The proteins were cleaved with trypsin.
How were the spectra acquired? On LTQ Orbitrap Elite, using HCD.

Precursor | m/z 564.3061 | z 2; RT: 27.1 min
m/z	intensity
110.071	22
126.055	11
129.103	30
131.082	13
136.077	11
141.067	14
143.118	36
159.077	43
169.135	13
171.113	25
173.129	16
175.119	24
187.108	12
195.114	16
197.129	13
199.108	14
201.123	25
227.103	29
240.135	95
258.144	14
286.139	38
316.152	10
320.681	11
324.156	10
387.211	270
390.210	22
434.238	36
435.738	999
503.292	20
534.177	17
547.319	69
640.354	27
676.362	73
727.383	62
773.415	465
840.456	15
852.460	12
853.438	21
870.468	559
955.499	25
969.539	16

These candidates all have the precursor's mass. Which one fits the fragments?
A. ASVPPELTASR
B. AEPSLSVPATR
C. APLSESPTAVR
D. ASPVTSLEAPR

ASVPPELTASR, candidate A. Tally of matched b and y ions: 11 for A, 2 for B, 1 for C and 5 for D.

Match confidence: 99%
Fragment annotation:
a2: 131.08
b2-H2O: 141.07
b2: 159.08
internal VP-CO: 169.14
y1: 175.12
internal SV: 187.11
internal PP: 195.11
internal VP: 197.13
internal PE-CO: 199.11
internal PE: 227.10
b3-H2O: 240.14
b3: 258.14
internal PPE: 324.16
y7++: 387.21
y4: 434.24
y8++: 435.74
y5: 547.32
y6: 676.36
y7: 773.42
y8-H2O: 852.46
y8-NH3: 853.44
y8: 870.47
y9: 969.54